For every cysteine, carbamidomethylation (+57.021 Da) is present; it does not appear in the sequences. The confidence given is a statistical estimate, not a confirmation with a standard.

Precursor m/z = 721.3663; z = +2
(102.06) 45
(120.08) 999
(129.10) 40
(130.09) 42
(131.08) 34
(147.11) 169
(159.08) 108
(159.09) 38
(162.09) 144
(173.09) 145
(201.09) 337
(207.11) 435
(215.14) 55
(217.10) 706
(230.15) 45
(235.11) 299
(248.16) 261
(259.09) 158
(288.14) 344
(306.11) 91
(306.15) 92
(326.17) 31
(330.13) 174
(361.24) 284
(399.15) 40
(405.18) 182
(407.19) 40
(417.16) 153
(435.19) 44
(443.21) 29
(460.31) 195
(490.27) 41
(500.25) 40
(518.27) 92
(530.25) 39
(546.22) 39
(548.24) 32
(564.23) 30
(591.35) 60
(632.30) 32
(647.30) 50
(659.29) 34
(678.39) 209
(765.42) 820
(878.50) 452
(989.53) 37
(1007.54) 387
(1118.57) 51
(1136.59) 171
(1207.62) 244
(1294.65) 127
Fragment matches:
| m/z | ion |
|---|---|
| 147.11 | y1 |
| 248.16 | y2 |
| 361.24 | y3 |
| 460.31 | y4 |
| 591.35 | y5 |
| 678.39 | y6 |
| 765.42 | y7 |
| 878.50 | y8 |
| 1007.54 | y9 |
| 1136.59 | y10 |
| 1207.62 | y11 |
| 1294.65 | y12 |
| 235.11 | b2 |
| 306.15 | b3 |
| 435.19 | b4 |
| 564.23 | b5 |
| 129.10 | y1-H2O |
| 130.09 | y1-NH3 |
| 230.15 | y2-H2O |
| 989.53 | y9-H2O |
| 1118.57 | y10-H2O |
| 217.10 | b2-H2O |
| 288.14 | b3-H2O |
| 546.22 | b5-H2O |
| 207.11 | a2 |
| 407.19 | a4 |
| 131.08 | internal SA-CO |
| 159.08 | internal SA |
| 173.09 | internal AE-CO |
| 201.09 | internal AE |
| 215.14 | internal LT |
| 259.09 | internal EE |
| 306.11 | internal SSM |
| 330.13 | internal AEE |
| 405.18 | internal SSMV |
| 417.16 | internal SAEE |
| 443.21 | internal AEEI |
| 102.06 | immonium E |
| 120.08 | immonium F |
Leading candidate: FSAEEISSMVLTK (almost certain)
Modified residues: none
Formula: C63H104N14O22S
Intensity explained: 93%
Bond coverage: 12 of 12
Order taken from the database: none

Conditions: Digest: trypsin. Which instrument? Q Exactive.